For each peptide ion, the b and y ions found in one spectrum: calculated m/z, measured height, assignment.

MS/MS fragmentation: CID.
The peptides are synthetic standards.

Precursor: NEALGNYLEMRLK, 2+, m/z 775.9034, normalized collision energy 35
244.093 [20] b2
260.197 [4] y2
315.130 [40] b3
395.236 [2] y6^2
416.298 [30] y3
428.214 [8] b4
485.235 [4] b5
533.789 [4] y8^2
547.338 [38] y4
562.300 [14] y9^2
599.278 [6] b6
618.842 [18] y10^2
646.309 [11] b11^2
654.361 [77] y11^2
676.381 [37] y5
702.851 [9] b12^2
718.882 [14] y12^2
762.342 [12] b7
789.465 [30] y6
875.426 [4] b8
952.528 [27] y7
1004.468 [6] b9
1066.571 [19] y8
1123.593 [100] y9
1135.509 [4] b10
1236.677 [33] y10
1291.610 [10] b11
1307.714 [17] y11
1404.694 [10] b12

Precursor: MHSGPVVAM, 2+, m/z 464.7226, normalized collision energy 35
150.058 [32] y1
207.084 [1] b4^2
221.095 [55] y2
255.610 [1] b5^2
269.107 [2] b2
305.144 [1] b6^2
320.164 [11] y3
354.679 [11] b7^2
356.139 [1] b3
390.197 [100] b8^2
399.202 [1] y8^2
413.160 [1] b4
419.232 [1] y4
510.213 [1] b5
516.285 [1] y5
573.307 [1] y6
609.281 [25] b6
660.339 [2] y7
708.350 [97] b7
779.387 [86] b8
797.397 [1] y8

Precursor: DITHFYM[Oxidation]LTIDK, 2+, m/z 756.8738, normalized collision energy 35
229.118 [8] b2
262.140 [12] y2
330.166 [5] b3
375.224 [8] y3
389.182 [1] b6^2
450.231 [3] y7^2
467.225 [17] b4
476.271 [12] y4
519.242 [4] b8^2
523.765 [3] y8^2
569.766 [8] b9^2
589.356 [27] y5
592.294 [69] y9^2
614.293 [32] b5
626.308 [6] b10^2
642.818 [100] y10^2
683.821 [5] b11^2
699.360 [41] y11^2
736.391 [24] y6
777.357 [10] b6
899.454 [49] y7
924.392 [16] b7
1037.476 [19] b8
1046.523 [67] y8
1138.524 [12] b9
1183.582 [16] y9
1251.608 [7] b10
1284.629 [8] y10
1366.635 [17] b11
1397.713 [1] y11

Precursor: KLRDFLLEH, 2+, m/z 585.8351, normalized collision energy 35
242.186 [1] b2
256.147 [1] y4^2
257.161 [3] b4^2
285.119 [9] y2
387.195 [4] y6^2
387.237 [4] b6^2
398.203 [12] y3
398.287 [12] b3
443.779 [5] b7^2
465.246 [5] y7^2
508.300 [23] b8^2
511.287 [9] y4
513.314 [22] b4
521.788 [16] y8^2
658.356 [15] y5
660.383 [6] b5
773.383 [20] y6
773.467 [20] b6
886.551 [41] b7
929.484 [5] y7
1015.594 [100] b8
1042.568 [3] y8

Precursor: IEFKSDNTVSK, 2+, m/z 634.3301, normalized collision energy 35
234.145 [7] y2
243.134 [13] b2
303.168 [1] b5^2
332.169 [1] y6^2
333.213 [2] y3
390.202 [5] b3
434.261 [2] y4
439.733 [5] y8^2
468.227 [1] b8^2
513.267 [100] y9^2
518.297 [3] b4
548.304 [15] y5
561.277 [1] b10^2
577.788 [11] y10^2
605.329 [4] b5
663.331 [8] y6
720.356 [8] b6
750.363 [66] y7
834.399 [1] b7
878.458 [18] y8
935.447 [2] b8
1025.526 [26] y9
1034.515 [7] b9
1121.547 [3] b10
1154.569 [1] y10

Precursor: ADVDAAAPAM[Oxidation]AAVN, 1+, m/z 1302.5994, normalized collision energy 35
374.203 [1] y4
401.167 [1] b4
472.204 [1] b5
521.239 [1] y5
543.241 [1] b6
592.276 [1] y6
614.278 [2] b7
689.329 [70] y7
711.331 [1] b8
760.366 [21] y8
782.368 [3] b9
831.403 [5] y9
902.440 [5] y10
929.403 [11] b10
1000.440 [17] b11
1017.467 [2] y11
1071.478 [30] b12
1116.535 [2] y12
1170.546 [100] b13
1231.562 [1] y13

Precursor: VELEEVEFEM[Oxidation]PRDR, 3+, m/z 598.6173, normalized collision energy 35
175.119 [1] y1
223.627 [1] y3^2
229.118 [10] b2
272.154 [1] y4^2
290.146 [1] y2
342.202 [2] b3
345.671 [1] y5^2
410.193 [1] y6^2
471.245 [2] b4
483.727 [4] y7^2
543.300 [1] y4
548.248 [9] y8^2
662.304 [9] y10^2
690.335 [1] y5
699.356 [1] b6
726.825 [25] y11^2
752.853 [1] b12^2
783.367 [100] y12^2
810.367 [1] b13^2
819.378 [1] y6
828.399 [1] b7
847.888 [10] y13^2
975.467 [1] b8
1104.510 [1] b9
1251.545 [1] b10

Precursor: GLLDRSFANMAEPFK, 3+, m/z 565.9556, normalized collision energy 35
171.113 [4] b2
278.166 [1] b5^2
284.197 [3] b3
294.181 [1] y2
296.160 [1] y5^2
361.681 [4] y6^2
391.234 [16] y3
395.216 [5] b7^2
399.224 [2] b4
418.702 [14] y7^2
430.735 [12] b8^2
454.221 [8] y8^2
487.756 [15] b9^2
520.277 [16] y4
527.755 [5] y9^2
553.277 [36] b10^2
555.325 [4] b5
571.271 [1] y10^2
588.795 [11] b11^2
591.314 [62] y5
642.357 [2] b6
649.322 [2] y11^2
653.316 [10] b12^2
701.843 [3] b13^2
706.835 [25] y12^2
722.354 [18] y6
763.377 [100] y13^2
789.425 [8] b7
836.397 [12] y7
860.462 [12] b8
907.434 [6] y8
974.505 [4] b9
1105.546 [1] b10
1141.535 [1] y10
1176.583 [1] b11